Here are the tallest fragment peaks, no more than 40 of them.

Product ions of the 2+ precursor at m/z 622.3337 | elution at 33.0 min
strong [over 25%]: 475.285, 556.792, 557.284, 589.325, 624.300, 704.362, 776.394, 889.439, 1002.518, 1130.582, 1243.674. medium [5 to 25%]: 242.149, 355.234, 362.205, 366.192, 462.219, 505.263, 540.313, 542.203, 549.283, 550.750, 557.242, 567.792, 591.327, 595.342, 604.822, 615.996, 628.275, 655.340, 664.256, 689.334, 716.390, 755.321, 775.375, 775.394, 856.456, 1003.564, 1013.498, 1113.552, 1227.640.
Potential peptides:
- IQLNAN(deam)NITNK (0.98)
Chemical formula: C52H90N16O19; Calculated monoisotopic mass: 1242.6568 Da; Explained intensity: 54%; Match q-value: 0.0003; Neutral mass: 1242.653 Da; Residues the ladder does not order: T9-K11
Fragment ions: 242.15 = b2; 355.23 = b3; 362.21 = y3; 475.29 = y4; 540.31 = b5; 556.79 = y10-H2O²⁺; 557.28 = y10-NH3²⁺; 589.33 = y5; 655.34 = b6; 704.36 = y6; 775.39 = y7; 889.44 = y8; 1002.52 = y9; 1113.55 = y10-NH3; 1130.58 = y10

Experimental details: The sample under study is from Flavobacterium johnsoniae. Conditions of this sample: medium: CYE medium. Digested with trypsin. MS/MS acquired on timsTOF Pro.